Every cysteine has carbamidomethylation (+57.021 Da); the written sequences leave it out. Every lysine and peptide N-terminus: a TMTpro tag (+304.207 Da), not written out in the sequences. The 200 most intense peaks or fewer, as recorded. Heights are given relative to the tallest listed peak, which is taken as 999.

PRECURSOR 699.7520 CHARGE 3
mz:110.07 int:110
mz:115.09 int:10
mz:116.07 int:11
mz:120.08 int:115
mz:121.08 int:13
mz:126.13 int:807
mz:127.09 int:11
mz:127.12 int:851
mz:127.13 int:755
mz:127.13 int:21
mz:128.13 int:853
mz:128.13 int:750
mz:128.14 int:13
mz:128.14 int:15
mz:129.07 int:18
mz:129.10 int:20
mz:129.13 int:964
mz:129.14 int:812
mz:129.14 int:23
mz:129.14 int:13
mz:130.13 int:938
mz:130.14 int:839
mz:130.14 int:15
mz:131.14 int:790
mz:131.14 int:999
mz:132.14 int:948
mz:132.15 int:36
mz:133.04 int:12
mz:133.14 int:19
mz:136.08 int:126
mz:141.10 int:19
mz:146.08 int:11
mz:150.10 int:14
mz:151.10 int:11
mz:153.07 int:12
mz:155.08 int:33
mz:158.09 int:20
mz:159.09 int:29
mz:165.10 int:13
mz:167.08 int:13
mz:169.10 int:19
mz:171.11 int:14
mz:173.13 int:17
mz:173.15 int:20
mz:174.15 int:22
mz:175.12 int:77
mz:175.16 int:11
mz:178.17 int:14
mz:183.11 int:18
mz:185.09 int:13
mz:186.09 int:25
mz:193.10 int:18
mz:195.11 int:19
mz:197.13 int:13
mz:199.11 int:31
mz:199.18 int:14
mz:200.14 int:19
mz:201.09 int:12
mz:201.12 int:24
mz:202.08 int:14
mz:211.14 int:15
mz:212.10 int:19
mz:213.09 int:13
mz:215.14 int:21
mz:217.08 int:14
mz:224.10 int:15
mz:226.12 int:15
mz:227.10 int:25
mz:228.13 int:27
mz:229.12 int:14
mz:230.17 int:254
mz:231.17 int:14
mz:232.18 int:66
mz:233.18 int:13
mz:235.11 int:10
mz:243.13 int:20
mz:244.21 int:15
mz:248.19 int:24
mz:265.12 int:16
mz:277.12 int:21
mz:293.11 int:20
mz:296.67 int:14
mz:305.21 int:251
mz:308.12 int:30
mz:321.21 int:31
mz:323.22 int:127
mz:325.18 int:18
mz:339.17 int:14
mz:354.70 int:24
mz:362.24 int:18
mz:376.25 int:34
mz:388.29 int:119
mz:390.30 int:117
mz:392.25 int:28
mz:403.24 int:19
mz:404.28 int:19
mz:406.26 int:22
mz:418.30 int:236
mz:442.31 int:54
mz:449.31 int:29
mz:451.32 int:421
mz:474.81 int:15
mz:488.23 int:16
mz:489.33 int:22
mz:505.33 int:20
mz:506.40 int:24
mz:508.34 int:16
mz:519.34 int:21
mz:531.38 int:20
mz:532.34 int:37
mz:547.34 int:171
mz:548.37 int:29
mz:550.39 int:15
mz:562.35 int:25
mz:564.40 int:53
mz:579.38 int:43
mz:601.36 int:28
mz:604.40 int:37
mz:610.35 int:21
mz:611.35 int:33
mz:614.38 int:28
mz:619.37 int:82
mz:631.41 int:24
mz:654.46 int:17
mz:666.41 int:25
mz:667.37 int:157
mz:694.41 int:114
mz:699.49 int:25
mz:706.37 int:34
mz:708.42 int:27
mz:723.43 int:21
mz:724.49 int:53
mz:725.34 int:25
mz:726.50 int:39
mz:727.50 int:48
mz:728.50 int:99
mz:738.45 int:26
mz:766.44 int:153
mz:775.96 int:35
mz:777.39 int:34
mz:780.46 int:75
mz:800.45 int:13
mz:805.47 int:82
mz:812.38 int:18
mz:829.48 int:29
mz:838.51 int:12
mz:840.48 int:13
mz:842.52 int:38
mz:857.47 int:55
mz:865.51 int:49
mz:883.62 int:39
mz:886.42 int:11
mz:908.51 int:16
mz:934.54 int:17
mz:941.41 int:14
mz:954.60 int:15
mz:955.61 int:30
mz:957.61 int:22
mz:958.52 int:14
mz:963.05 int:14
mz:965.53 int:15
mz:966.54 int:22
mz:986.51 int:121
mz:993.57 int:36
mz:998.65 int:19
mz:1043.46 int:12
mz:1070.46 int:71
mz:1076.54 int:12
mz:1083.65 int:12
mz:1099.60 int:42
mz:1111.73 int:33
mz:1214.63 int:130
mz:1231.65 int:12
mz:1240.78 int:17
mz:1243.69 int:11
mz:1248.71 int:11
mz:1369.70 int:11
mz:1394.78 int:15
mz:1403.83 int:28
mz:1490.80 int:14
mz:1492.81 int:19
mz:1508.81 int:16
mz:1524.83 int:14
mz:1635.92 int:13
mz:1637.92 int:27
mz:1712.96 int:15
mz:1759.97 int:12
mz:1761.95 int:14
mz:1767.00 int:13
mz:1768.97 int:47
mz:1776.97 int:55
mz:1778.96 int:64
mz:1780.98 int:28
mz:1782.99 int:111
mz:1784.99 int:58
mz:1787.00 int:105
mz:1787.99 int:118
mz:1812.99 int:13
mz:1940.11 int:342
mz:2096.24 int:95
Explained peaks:
m/z 131.14: reporter ion
m/z 129.13: reporter ion
m/z 132.14: reporter ion
m/z 130.13: reporter ion
m/z 128.13: reporter ion
m/z 127.12: reporter ion
m/z 130.14: reporter ion
m/z 129.14: reporter ion
m/z 126.13: reporter ion
m/z 131.14: reporter ion
m/z 127.13: reporter ion
m/z 128.13: reporter ion
m/z 451.32: y1
m/z 305.21: tag ion
m/z 418.30: b1
m/z 547.34: b2
m/z 1214.63: b7
m/z 136.08: Imm-Y
m/z 986.51: b5
m/z 390.30: a1
m/z 120.08: Imm-F
m/z 694.41: b3
m/z 857.47: b4
m/z 442.31: y2++
m/z 1099.60: b6
m/z 883.62: y2
m/z 132.15: reporter ion
m/z 775.96: y7++
m/z 1111.73: y4
m/z 829.48: a4
m/z 1403.83: y6
m/z 666.41: a3
m/z 129.14: reporter ion
m/z 127.13: reporter ion
m/z 519.34: a2
m/z 998.65: y3
m/z 133.14: reporter ion
m/z 1240.78: y5
m/z 128.14: reporter ion
m/z 130.14: reporter ion
m/z 958.52: a5
m/z 129.14: reporter ion
m/z 128.14: reporter ion
m/z 121.08: Imm-F iso1
m/z 840.48: y8++
Interpretation: IEFYELDKK
ID confidence: secure
Modifications: only the fixed ones
Elemental formula: C80[13C]21H160N14[15N]6O26
Calculated monoisotopic mass: 2096.2339 Da
Mass error: +0.1 ppm
Explained intensity: 71%
Backbone bonds with an ion: 8 of 8
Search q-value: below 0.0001
Taxon: Mus musculus
Neutral mass: 2096.234 Da

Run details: Organism: Mus musculus. Protease: trypsin. MS used: Orbitrap Fusion Lumos.